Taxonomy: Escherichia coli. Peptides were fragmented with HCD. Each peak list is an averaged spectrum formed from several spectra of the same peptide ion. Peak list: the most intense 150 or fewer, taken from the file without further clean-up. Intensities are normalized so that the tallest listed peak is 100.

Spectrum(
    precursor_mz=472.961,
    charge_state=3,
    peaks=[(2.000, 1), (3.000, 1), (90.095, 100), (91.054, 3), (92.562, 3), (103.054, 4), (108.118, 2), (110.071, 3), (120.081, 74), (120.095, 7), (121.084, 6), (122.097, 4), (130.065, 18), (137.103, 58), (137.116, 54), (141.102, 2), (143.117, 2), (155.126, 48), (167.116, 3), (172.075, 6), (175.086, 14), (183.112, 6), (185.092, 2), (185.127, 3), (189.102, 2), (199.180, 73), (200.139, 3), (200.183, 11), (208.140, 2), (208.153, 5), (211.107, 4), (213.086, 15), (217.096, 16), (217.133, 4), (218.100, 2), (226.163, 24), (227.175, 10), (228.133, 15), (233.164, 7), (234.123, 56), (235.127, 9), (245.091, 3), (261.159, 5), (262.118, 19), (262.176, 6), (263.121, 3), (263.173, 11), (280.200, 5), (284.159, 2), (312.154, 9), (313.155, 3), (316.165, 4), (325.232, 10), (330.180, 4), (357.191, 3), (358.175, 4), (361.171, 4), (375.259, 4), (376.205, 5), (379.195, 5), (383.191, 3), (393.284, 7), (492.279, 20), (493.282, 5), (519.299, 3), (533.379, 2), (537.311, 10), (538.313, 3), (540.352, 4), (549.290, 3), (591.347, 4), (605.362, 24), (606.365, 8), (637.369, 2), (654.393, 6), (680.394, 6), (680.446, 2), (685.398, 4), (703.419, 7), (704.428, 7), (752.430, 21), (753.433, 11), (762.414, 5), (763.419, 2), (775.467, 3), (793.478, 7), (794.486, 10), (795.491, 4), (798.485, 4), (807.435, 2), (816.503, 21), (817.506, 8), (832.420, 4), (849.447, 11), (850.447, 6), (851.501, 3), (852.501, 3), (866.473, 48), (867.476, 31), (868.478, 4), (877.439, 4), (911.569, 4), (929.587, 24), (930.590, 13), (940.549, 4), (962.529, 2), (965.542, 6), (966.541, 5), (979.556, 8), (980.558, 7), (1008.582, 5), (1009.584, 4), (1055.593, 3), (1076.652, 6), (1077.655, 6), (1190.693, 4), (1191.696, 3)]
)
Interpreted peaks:
155.13,y1
226.16,y2
325.23,y3
537.31,y5
703.42,y6
816.50,y7
929.59,y8
1076.65,y9
1190.69,y10
227.18,b2
137.12,y1-H2O
208.15,y2-H2O
519.30,y5-H2O
798.49,y7-H2O
911.57,y8-H2O
199.18,a2
312.15,PDV internal
379.20,R[+10.0083]PD internal
383.19,PDVA internal
393.28,LLR[+10.0083] internal
492.28,LR[+10.0083]PD internal
540.35,FLLR[+10.0083] internal
120.08,imm. F
121.08,imm. F M+1
200.18,a2 M+1
313.16,PDV internal M+1
493.28,LR[+10.0083]PD internal M+1
538.31,y5 M+1
704.43,y6 M+1
817.51,y7 M+1
930.59,y8 M+1
1077.66,y9 M+1
1191.70,y10 M+1
Best candidate: LINFLLR[+10.0083]PDVAK[+8.0142]
How sure: 99%
Modified residues: a heavy SILAC label on R7 and a heavy SILAC label on K12; Elemental formula: C54[13C]12H111N11[15N]6O16; Backbone bonds with an ion: 9 of 11; Source protein: Spermidine/putrescine-binding periplasmic protein (potD, P0AFK9)